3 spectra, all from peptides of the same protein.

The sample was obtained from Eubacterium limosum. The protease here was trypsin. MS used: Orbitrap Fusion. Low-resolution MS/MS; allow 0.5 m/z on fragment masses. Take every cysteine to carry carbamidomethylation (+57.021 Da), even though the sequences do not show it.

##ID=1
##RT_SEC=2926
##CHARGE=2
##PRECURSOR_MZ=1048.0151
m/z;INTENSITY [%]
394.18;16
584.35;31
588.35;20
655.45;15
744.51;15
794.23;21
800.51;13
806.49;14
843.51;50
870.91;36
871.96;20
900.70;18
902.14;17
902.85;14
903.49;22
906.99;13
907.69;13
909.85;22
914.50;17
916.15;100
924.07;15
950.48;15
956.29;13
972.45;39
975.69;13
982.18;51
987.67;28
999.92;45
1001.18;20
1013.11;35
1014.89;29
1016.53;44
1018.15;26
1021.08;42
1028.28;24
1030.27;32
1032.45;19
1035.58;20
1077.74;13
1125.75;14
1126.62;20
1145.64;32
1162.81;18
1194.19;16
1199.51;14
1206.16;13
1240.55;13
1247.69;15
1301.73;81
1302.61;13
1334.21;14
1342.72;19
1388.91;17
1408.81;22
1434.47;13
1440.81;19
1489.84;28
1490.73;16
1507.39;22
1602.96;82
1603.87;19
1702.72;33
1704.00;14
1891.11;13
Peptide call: KGLATLCVGGGMGVSTIVEMD
Probability correct: 99%
Ion assignments: 394.18 -> y3 | 584.35 -> b6 | 588.35 -> y5-18 | 744.51 -> b7 | 843.51 -> b8 | 900.70 -> b9 | 916.15 -> b19^2 | 950.48 -> y9 | 1145.64 -> b12 | 1301.73 -> b14 | 1302.61 -> b14 iso1 | 1489.84 -> b16 | 1490.73 -> b16 iso1 | 1602.96 -> b17 | 1603.87 -> b17 iso1

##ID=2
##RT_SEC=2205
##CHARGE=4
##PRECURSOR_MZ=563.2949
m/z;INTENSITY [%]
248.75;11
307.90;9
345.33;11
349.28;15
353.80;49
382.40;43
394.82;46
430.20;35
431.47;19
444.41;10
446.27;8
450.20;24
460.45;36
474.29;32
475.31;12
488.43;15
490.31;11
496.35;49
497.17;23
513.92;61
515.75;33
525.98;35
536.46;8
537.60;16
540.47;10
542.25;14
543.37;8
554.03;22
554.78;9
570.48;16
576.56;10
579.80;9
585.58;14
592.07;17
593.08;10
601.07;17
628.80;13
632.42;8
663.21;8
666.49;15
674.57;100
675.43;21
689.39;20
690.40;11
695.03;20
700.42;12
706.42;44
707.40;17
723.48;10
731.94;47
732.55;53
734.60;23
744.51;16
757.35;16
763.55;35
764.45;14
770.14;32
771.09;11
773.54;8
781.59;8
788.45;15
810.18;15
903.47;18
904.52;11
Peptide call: FVVGASAGVDPSIMGVGPIFSSR
Probability correct: 99%
Ion assignments: 349.28 -> y3 | 353.80 -> y6^2 | 382.40 -> y7^2 | 446.27 -> a5 | 460.45 -> y9^2 | 474.29 -> b5 | 475.31 -> b5 iso1 | 496.35 -> y4 | 525.98 -> y10^2 | 601.07 -> b13^2 | 632.42 -> b7 | 666.49 -> b14^2 | 674.57 -> y13^2 | 689.39 -> b8 | 690.40 -> b8 iso1 | 695.03 -> b15^2 | 706.42 -> y6 | 707.40 -> y6 iso1 | 731.94 -> y14^2 | 744.51 -> b16^2 | 763.55 -> y7 | 764.45 -> y7 iso1 | 781.59 -> y15^2 | 788.45 -> b9 | 810.18 -> y16^2 | 903.47 -> b10 | 904.52 -> b10 iso1

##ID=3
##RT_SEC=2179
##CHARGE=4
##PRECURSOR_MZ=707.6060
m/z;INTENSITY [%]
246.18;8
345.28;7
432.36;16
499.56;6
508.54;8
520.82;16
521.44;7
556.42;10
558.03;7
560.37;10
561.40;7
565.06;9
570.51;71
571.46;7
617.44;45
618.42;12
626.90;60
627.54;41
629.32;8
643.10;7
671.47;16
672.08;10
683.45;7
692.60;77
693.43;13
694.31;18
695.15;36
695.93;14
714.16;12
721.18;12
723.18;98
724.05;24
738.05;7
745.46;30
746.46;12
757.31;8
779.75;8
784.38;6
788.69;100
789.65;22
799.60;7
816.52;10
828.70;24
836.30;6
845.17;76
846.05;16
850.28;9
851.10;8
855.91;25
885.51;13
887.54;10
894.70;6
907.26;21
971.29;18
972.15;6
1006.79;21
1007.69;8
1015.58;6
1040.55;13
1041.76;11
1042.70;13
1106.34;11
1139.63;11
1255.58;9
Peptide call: AGVKPEDVDEVLMGCVLQAAQGQSVAR
Probability correct: 99%
Ion assignments: 246.18 -> y2 | 345.28 -> y3 | 432.36 -> y4 | 508.54 -> y10^2 | 520.82 -> b10^2 | 560.37 -> y5 | 565.06 -> y11^2 | 570.51 -> b11^2 | 617.44 -> y6 | 618.42 -> y6 iso1 | 626.90 -> b12^2 | 683.45 -> b13-18^2 | 692.60 -> b13^2 | 694.31 -> y13^2 | 714.16 -> y14-18^2 | 721.18 -> b14^2 | 723.18 -> y14^2 | 745.46 -> y7 | 746.46 -> y7 iso1 | 788.69 -> y15^2 | 799.60 -> y8-17 | 816.52 -> y8 | 845.17 -> y16^2 | 887.54 -> y9 | 907.26 -> b17^2 | 971.29 -> b18^2 | 1006.79 -> b19^2 | 1015.58 -> y10 | 1040.55 -> b10 | 1106.34 -> b21^2 | 1139.63 -> b11

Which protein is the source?
Acetyl-CoA acetyltransferase (B2M23_01195, A0AAC9QRC8).

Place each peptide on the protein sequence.
AGVKPEDVDEVLMGCVLQAAQGQSVAR (42-68), FVVGASAGVDPSIMGVGPIFSSR (276-298), KGLATLCVGGGMGVSTIVEMD (373-393).

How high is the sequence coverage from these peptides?
Residues covered: 71; residues in the protein: 393; coverage: 18%.